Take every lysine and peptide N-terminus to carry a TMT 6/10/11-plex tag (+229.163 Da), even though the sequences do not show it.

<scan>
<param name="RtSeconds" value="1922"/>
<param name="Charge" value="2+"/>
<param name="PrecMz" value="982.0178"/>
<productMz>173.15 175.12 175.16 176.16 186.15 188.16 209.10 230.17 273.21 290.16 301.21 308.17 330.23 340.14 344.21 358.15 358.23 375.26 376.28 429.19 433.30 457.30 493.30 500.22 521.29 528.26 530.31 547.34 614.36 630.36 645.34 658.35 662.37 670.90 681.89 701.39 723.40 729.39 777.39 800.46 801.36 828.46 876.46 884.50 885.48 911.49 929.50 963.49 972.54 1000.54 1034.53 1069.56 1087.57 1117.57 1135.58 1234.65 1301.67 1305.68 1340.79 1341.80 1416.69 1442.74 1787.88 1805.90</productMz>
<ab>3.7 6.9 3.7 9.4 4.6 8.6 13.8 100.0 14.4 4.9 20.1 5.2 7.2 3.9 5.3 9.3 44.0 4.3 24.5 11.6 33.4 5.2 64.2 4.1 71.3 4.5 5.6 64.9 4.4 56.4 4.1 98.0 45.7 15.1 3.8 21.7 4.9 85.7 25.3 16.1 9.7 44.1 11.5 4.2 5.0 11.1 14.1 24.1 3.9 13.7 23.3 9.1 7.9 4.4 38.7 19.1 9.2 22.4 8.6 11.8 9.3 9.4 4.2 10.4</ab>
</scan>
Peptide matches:
* AGYHAVTASVDDNGK (99%)
Mods: only the fixed ones | Elemental formula: C79[13C]8H137N21[15N]2O28 | Mass error: -0.1 ppm | Explained intensity: 88% | Source protein: Fondue, isoform B (fon, Q9VIX7) | Position in protein: 555-569 | Species: Drosophila melanogaster | Observed mass: 1962.021 Da | Order taken from the database: none
Explained peaks: internal-HA = 209.10, tag ion = 230.17, a1 = 273.21, b1 = 301.21, internal-HAV = 308.17, a2 = 330.23, internal-GYH = 358.15, b2 = 358.23, y1 = 376.28, internal-GYHA = 429.19, y2 = 433.30, a3 = 493.30, b3 = 521.29, y3-NH3 = 530.31, y3 = 547.34, a4 = 630.36, y4-NH3 = 645.34, b4 = 658.35, y4 = 662.37, a5 = 701.39, b5 = 729.39, y5 = 777.39, a6 = 800.46, b6 = 828.46, y6 = 876.46, b7-H2O = 911.49, b7 = 929.50, y7 = 963.49, a8 = 972.54, b8 = 1000.54, y8 = 1034.53, b9-H2O = 1069.56, b9 = 1087.57, y9-H2O = 1117.57, y9 = 1135.58, y10 = 1234.65, b11 = 1301.67, y11 = 1305.68, b12 = 1416.69, y12 = 1442.74

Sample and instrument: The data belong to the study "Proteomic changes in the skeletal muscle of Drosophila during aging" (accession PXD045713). The sample analysed here came from Drosophila melanogaster. The sample: run type: fraction series; strain: w1118; material: thorax (skeletal muscle), male; mixed conditions: age 1 week and 8 weeks; fraction: 13. Peptides were generated by digestion with trypsin. Instrument used: Orbitrap Fusion. Fragmentation used: HCD.